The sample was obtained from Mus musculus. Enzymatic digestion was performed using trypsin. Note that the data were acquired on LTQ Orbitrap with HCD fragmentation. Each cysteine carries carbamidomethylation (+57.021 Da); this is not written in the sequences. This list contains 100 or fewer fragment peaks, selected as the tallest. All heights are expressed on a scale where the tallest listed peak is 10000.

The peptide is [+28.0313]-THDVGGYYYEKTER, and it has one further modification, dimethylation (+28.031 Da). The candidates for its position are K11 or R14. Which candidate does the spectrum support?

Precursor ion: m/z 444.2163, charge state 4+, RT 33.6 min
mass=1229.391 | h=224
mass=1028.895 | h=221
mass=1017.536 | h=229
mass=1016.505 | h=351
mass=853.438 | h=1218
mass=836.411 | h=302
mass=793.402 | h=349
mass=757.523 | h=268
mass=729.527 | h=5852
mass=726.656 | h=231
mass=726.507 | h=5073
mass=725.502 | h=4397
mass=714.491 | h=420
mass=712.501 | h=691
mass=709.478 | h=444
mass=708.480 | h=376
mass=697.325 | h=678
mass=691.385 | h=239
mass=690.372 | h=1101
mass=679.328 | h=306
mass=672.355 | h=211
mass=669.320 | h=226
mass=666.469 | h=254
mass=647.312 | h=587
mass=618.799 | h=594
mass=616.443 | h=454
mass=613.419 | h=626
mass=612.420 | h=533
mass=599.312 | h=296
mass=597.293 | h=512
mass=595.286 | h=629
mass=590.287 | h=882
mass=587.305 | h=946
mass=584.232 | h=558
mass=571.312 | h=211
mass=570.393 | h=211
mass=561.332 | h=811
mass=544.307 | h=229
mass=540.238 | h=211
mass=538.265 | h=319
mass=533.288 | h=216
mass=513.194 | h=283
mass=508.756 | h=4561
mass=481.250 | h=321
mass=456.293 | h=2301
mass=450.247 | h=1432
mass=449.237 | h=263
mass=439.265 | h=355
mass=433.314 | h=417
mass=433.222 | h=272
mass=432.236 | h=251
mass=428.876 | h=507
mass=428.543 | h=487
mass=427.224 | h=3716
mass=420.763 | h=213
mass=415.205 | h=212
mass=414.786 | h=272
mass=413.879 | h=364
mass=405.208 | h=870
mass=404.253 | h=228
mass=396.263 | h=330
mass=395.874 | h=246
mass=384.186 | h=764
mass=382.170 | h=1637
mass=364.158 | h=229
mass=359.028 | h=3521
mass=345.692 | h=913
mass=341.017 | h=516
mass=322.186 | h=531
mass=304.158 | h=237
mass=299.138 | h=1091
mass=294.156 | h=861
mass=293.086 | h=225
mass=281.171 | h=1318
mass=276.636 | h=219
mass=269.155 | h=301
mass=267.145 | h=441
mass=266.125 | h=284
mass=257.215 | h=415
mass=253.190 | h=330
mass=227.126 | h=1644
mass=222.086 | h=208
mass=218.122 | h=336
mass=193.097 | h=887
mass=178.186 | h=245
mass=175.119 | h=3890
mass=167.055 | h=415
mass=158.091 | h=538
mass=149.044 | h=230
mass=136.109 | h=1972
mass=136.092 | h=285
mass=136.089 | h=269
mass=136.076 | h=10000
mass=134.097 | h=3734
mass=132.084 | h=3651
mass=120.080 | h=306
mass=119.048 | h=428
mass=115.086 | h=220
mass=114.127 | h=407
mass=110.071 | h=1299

The observation of y1 at 175.119, y2 at 304.158 and y3 at 405.208 is consistent with K11 and inconsistent with R14. The modification is assigned to K11: [+28.0313]-THDVGGYYYEK[+28.0313]TER.

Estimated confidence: probable
Fragment ions:
Y immonium	136.08
y7²⁺	508.76
y1	175.12
y6²⁺	427.22
b3	382.17
y4²⁺	281.17
H immonium	110.07
y6	853.44
y5	690.37
y5²⁺	345.69
y8²⁺	590.29
y3	405.21
y4	561.33
b6	595.29
y9²⁺	618.80
y10²⁺	647.31
y1-NH3	158.09
b2	267.15
y7	1016.51
b5	538.27
y6-NH3	836.41
YEK[+28.0313] internal	449.24
y2	304.16
b3-H2O	364.16
y4-NH3	544.31
y5-H2O	672.36